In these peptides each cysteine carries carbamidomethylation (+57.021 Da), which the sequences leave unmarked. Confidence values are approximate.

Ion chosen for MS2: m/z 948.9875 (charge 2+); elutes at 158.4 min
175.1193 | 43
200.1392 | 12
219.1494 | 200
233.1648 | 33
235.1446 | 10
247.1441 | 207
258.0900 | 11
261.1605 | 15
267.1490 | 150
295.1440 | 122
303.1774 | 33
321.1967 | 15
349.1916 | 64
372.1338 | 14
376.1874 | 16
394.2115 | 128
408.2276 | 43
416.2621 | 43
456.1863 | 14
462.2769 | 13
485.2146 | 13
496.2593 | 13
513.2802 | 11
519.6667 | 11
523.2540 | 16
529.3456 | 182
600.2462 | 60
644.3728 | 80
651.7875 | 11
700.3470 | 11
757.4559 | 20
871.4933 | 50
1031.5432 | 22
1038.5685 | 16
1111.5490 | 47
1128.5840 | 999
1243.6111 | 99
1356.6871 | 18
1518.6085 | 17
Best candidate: FVFFLDPCNIDIIQR
ID confidence: 0.99
Modifications: only the fixed ones; Chemical formula: C89H133N21O23S; Bonds covered: 12 of 14; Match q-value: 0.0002; Precursor neutral mass: 1895.960 Da
Interpreted peaks: 175.1193 is y1 | 219.1494 is a2 | 233.1648 is int FL-CO | 247.1441 is b2 | 258.0900 is int PC | 261.1605 is int FL | 267.1490 is int FF-CO | 295.1440 is int FF | 303.1774 is y2 | 372.1338 is int PCN | 376.1874 is int FLD | 394.2115 is b3 | 408.2276 is int FFL | 416.2621 is y3 | 485.2146 is int PCNI | 523.2540 is int FFLD | 529.3456 is y4 | 600.2462 is int PCNID | 644.3728 is y5 | 757.4559 is y6 | 871.4933 is y7 | 1111.5490 is y9-NH3 | 1128.5840 is y9 | 1243.6111 is y10 | 1356.6871 is y11

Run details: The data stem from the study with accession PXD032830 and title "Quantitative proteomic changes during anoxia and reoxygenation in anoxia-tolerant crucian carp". Sample details: organism: Carassius carassius. Proteolytic enzyme: trypsin. The mass spectrometer was Q Exactive.